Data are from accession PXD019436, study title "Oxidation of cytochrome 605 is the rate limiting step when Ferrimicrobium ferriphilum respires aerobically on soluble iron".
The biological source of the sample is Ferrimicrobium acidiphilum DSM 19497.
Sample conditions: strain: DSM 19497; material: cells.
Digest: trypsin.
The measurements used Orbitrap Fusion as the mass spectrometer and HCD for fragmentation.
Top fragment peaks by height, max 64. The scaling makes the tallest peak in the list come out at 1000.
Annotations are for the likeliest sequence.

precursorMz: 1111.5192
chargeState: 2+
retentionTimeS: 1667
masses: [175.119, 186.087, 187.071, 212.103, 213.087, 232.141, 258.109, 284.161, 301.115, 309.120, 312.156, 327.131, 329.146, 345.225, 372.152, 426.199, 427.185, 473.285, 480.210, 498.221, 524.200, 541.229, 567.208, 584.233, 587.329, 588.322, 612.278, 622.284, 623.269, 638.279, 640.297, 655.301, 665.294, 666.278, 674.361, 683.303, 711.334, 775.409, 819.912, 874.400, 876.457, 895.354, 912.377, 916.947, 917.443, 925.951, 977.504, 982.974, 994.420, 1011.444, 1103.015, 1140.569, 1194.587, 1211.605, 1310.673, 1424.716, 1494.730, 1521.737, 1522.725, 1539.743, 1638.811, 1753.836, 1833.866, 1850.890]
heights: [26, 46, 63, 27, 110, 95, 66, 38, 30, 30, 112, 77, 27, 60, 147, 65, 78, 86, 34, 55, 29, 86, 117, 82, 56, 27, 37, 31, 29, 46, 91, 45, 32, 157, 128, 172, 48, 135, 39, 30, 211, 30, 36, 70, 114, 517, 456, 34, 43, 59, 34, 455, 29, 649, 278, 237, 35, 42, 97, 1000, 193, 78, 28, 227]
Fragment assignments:
y1 175.119
internal-AN 186.087
b2 187.071
internal-NP 212.103
internal-PD 213.087
y2 232.141
b3 258.109
internal-DAN 301.115
internal-PDV 312.156
internal-NPD 327.131
internal-VN(+0.98)N 329.146
y3 345.225
b4 372.152
internal-NPDV 426.199
internal-PDVN(+0.98) 427.185
y4 473.285
internal-PDVN(+0.98)N 541.229
b6-17 567.208
b6 584.233
y5 587.329
internal-PDVN(+0.98)NV 640.297
b7-18 665.294
b7-17 666.278
y6 674.361
b7 683.303
y7 775.409
y15^2 819.912
y8 876.457
b9 912.377
y17-18^2 916.947
y17-17^2 917.443
y17^2 925.951
y9 977.504
y18^2 982.974
b10-17 994.420
b10 1011.444
precursor-17^2 1103.015
y10 1140.569
y11-17 1194.587
y11 1211.605
y12 1310.673
y13 1424.716
y14-18 1521.737
y14-17 1522.725
y14 1539.743
y15 1638.811
y16 1753.836
y17-17 1833.866
y17 1850.890
Candidate: ADANPDVN(+0.98)NVAYTTTSNQLGR
How sure: 0.99
Modified residues: deamidation on N8
Formula: C91H144N28O37
Precursor mass error: -0.4 ppm
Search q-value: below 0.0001
Protein: cytochrome-c oxidase (ctaC2, A0A0D8FR91)
Protein positions: 208-228
Observed mass: 2221.024 Da
Stretches of unproven order: A1-D2